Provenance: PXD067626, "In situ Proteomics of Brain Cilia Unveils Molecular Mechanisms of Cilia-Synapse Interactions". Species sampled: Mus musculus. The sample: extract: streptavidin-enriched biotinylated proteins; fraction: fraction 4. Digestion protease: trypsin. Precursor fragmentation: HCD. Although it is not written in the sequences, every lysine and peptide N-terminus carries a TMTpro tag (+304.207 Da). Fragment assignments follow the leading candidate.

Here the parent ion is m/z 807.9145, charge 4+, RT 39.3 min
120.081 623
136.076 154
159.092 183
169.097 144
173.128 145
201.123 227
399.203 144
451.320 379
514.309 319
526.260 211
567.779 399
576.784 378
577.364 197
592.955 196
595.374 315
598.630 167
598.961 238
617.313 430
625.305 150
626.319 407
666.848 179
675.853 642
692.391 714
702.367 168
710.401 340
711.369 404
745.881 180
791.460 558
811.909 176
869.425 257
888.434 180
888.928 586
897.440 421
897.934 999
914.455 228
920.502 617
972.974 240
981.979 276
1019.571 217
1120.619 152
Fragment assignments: {"y1 +K": 451.320, "y3 +GS": 595.374, "y4 +D(-h2o)": 692.391, "y5 +V": 791.460, "y6 +E": 920.502, "y7 +V": 1019.571, "y8 +T": 1120.619, "b5": 914.455, "b6²⁺ +H": 526.260, "b7²⁺ +T": 576.784, "b8²⁺ +V": 626.319, "b9²⁺ +V": 675.853, "b10²⁺ +A": 711.369, "b12²⁺ +SN": 811.909, "b14²⁺ +NG": 897.440, "b14³⁺": 598.630, "y3-H2O": 577.364, "b7-H2O²⁺": 567.779, "b8-H2O²⁺": 617.313, "b9-H2O²⁺": 666.848, "b10-H2O²⁺": 702.367, "b11-H2O²⁺": 745.881, "b14-H2O²⁺": 888.434, "b14-NH3²⁺": 888.928, "b16-NH3²⁺": 972.974, "int(PA)": 169.097, "int(TV-CO)": 173.128, "int(TV)": 201.123, "F immonium": 120.081, "b14³⁺ M+1": 598.961}
Plausible peptides: {"LHDEDHTVVASNNGPAFTVEVD(-h2o)GSK": "70%", "LHDEDHTVVASNNGPAFTVEVDGS(-h2o)K": "20%"}
Species: Mus musculus